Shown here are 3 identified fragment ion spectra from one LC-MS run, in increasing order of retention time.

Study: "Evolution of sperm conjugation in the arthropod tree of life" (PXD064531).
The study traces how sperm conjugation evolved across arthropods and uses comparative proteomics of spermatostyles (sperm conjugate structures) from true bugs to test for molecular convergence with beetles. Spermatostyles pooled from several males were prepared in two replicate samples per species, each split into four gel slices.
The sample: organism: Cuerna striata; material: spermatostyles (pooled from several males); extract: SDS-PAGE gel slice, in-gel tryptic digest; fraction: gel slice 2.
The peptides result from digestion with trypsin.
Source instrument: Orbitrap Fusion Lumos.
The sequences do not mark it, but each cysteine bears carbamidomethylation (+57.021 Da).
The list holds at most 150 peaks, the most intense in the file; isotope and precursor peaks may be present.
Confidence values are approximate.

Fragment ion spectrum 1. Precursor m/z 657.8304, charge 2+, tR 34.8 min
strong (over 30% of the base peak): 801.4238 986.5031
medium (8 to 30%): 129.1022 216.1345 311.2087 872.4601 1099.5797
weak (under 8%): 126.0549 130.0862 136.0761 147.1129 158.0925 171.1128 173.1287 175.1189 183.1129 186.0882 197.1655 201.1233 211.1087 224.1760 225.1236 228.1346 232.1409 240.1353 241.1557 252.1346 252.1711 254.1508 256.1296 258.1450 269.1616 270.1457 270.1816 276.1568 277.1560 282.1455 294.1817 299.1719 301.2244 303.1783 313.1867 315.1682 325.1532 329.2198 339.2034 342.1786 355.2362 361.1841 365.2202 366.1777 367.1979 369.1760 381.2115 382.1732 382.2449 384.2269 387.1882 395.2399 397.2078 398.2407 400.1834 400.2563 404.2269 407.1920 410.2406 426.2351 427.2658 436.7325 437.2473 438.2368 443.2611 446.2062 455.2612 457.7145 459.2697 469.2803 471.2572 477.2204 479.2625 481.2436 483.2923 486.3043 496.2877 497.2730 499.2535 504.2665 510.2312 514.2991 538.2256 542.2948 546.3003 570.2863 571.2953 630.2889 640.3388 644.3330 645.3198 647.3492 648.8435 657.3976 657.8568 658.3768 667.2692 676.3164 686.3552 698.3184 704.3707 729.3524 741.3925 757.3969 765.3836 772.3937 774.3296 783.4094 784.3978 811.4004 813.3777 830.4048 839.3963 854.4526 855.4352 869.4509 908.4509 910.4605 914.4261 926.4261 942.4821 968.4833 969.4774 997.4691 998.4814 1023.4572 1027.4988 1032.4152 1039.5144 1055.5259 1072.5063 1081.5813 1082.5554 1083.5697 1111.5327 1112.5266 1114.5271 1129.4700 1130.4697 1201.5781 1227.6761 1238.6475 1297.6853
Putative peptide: ISSLTHGDVEEK
Confidence in the match: 90%
Could also be: none
Mods: none | Formula: C55H91N15O22 | Monoisotopic mass: 1313.6463 Da
Marked peaks: 129.1022 y1-H2O, 130.0862 y1-NH3, 147.1129 y1, 173.1287 a2, 183.1129 b2-H2O, 201.1233 b2, 258.1450 y2-H2O, 270.1457 b3-H2O, 276.1568 y2, 387.1882 y3-H2O, 407.1920 y7^2, 457.7145 y8^2, 504.2665 y4, 676.3164 y6, 811.4004 b8, 813.3777 y7, 910.4605 b9, 914.4261 y8, 1027.4988 y9, 1039.5144 b10, 1114.5271 y10, 1201.5781 y11

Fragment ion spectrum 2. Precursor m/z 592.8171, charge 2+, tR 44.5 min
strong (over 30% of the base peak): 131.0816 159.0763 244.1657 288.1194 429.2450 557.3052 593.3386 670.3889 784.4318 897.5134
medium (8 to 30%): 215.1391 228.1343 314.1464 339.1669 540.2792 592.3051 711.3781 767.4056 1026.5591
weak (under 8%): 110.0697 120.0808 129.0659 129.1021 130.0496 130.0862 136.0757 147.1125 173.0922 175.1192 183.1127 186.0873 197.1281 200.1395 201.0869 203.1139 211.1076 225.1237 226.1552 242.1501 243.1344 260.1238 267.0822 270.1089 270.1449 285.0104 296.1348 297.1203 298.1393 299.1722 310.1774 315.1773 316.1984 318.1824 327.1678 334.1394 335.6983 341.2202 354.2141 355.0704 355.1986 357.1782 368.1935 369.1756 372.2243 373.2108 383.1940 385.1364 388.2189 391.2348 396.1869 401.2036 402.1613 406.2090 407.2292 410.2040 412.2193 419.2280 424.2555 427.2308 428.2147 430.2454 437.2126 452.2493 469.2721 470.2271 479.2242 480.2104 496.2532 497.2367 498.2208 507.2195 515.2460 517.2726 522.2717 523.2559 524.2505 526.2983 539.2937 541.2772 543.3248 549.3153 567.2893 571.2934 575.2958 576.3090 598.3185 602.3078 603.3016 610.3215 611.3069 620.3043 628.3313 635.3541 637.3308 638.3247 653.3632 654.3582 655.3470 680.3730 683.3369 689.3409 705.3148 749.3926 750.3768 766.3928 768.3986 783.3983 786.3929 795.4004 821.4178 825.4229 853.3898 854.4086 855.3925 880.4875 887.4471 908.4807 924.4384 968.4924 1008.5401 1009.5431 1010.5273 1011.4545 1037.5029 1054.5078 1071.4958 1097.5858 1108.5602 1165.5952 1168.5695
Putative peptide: SAEINIQGQPK
Confidence in the match: 99%
Could also be: none
Mods: none | Formula: C50H85N15O18 | Monoisotopic mass: 1183.6197 Da
Marked peaks: 129.1021 y1-H2O, 130.0862 y1-NH3, 131.0816 a2, 147.1125 y1, 159.0763 b2, 173.0922 AE-CO internal, 186.0873 QG internal, 200.1395 IN-CO internal, 201.0869 AE internal, 215.1391 EI-CO internal, 225.1237 EI-H2O internal, 226.1552 y2-H2O, 228.1343 IN internal, 242.1501 IQ internal, 243.1344 EI internal, 244.1657 y2, 260.1238 a3, 270.1089 b3-H2O, 288.1194 b3, 299.1722 IQG internal, 314.1464 QGQ internal, 335.6983 y6^2, 339.1669 EIN-H2O internal, 341.2202 INI internal, 354.2141 y3-H2O, 355.1986 y3-NH3, 357.1782 EIN internal, 372.2243 y3, 373.2108 a4, 383.1940 b4-H2O, 401.2036 b4, 412.2193 y4-NH3, 427.2308 IQGQ internal, 428.2147 AEIN internal, 429.2450 y4, 430.2454 y4 M+1, 497.2367 b5-H2O, 498.2208 b5-NH3, 515.2460 b5, 540.2792 y5-NH3, 557.3052 y5, 610.3215 b6-H2O, 611.3069 b6-NH3, 628.3313 b6, 653.3632 y6-NH3, 670.3889 y6, 767.4056 y7-NH3, 784.4318 y7, 795.4004 b8-H2O, 880.4875 y8-NH3, 897.5134 y8, 924.4384 b9-NH3, 1008.5401 y9-H2O, 1009.5431 y9-H2O M+1, 1026.5591 y9, 1097.5858 y10

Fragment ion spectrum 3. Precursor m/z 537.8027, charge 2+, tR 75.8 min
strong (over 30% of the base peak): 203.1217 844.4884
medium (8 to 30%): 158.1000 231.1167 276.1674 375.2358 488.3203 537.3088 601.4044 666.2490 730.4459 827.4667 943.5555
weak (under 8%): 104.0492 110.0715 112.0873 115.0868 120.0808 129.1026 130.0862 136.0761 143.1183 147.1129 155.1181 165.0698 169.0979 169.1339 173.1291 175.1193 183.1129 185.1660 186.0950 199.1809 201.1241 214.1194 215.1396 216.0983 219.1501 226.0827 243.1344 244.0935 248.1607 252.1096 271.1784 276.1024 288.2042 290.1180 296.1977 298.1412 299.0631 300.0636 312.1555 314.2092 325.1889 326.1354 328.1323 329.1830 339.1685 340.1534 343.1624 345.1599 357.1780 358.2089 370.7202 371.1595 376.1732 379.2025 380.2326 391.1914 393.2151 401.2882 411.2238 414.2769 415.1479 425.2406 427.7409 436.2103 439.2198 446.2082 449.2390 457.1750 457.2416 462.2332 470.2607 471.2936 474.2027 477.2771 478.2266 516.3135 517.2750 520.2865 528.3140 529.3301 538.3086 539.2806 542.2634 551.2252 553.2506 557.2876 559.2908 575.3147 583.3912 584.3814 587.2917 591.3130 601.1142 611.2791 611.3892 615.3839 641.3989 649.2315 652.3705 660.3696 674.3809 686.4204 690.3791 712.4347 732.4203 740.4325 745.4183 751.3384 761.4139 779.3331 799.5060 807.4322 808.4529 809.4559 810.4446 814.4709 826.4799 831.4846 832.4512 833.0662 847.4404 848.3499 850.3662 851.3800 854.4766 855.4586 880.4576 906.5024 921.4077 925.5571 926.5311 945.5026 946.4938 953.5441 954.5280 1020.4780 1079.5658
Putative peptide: MVNEILSLR
Confidence in the match: 99%
Could also be: none
Mods: none | Formula: C46H83N13O14S | Monoisotopic mass: 1073.5903 Da
Marked peaks: 112.0873 immonium R-NH3, 173.1291 LS-CO internal, 175.1193 y1, 183.1129 LS-H2O internal, 201.1241 LS internal, 203.1217 a2, 214.1194 VN internal, 215.1396 EI-CO internal, 216.0983 NE-CO internal, 226.0827 NE-H2O internal, 231.1167 b2, 243.1344 EI internal, 244.0935 NE internal, 271.1784 y2-NH3, 288.2042 y2, 296.1977 ILS-H2O internal, 314.2092 ILS internal, 328.1323 b3-NH3, 339.1685 NEI-H2O internal, 343.1624 VNE internal, 345.1599 b3, 357.1780 NEI internal, 358.2089 y3-NH3, 375.2358 y3, 446.2082 a4, 457.1750 b4-NH3, 470.2607 NEIL internal, 471.2936 y4-NH3, 474.2027 b4, 488.3203 y4, 559.2908 a5, 583.3912 y5-H2O, 584.3814 y5-NH3, 587.2917 b5, 601.4044 y5, 712.4347 y6-H2O, 730.4459 y6, 826.4799 y7-H2O, 827.4667 y7-NH3, 844.4884 y7, 925.5571 y8-H2O, 926.5311 y8-NH3, 943.5555 y8